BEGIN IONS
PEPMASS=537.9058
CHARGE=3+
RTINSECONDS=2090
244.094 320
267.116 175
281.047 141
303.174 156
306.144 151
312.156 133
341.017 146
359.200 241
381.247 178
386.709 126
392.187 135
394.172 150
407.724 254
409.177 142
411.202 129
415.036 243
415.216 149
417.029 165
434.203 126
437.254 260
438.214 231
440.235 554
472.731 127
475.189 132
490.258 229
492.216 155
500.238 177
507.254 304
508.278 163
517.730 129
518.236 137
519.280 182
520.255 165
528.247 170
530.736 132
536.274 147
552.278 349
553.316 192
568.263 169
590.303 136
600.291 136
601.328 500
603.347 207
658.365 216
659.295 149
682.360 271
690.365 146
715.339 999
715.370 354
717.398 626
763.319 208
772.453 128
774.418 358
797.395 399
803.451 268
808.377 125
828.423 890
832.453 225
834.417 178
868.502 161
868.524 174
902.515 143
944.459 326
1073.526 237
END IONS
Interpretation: M[Oxidation]FNMQFDELHQR
Posterior probability: 60%
Close rivals: MFNM[Oxidation]QFDELHQR (confidence 40%)
Localization is not certain.
Labelled peaks, assuming the first: [(303.174, "y2"), (440.235, "y3"), (553.316, "y4"), (682.360, "y5"), (797.395, "y6"), (944.459, "y7"), (472.731, "y7++"), (659.295, "y10++"), (528.247, "y8-NH3++"), (267.116, "a2")]

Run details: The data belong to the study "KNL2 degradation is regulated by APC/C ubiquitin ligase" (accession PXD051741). The sample was sourced from Arabidopsis thaliana. The sample: extract: IgG bead affinity purification, in-gel tryptic digest. Proteins were digested with trypsin. Instrument = maXis.